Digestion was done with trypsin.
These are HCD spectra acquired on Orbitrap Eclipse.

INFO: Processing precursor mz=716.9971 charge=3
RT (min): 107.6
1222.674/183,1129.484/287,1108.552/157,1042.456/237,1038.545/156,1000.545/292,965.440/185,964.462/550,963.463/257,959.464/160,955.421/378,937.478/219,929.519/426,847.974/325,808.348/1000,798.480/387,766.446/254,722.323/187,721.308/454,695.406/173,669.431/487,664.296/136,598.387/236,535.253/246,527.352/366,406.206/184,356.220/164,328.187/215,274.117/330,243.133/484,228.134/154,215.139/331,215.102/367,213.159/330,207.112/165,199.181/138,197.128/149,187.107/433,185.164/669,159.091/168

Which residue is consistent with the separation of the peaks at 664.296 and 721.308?
The spacing of 57.012 matches glycine (G), whose residue mass is 57.021.

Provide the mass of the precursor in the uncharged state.
2147.969 Da, from (m/z − 1.00728) × 3.

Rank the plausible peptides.
IVSWLEYESSFSGEEMQK
Posterior probability: 99%

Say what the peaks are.
| m/z | ion |
|---|---|
| 159.091 | imm. W |
| 185.164 | a2 |
| 213.159 | b2 |
| 406.206 | y3 |
| 535.253 | y4 |
| 664.296 | y5 |
| 721.308 | y6 |
| 808.348 | y7 |
| 955.421 | y8 |
| 1042.456 | y9 |
| 1129.484 | y10 |
Another precursor seems to contribute: DVLEPVKQELAMEAAPVLAK, charge 3, m/z 717.73; its peaks: b2 215.102, b3 328.187, y5 527.352, y7 669.431, y10 1000.545, b9 1038.545, b11 1222.674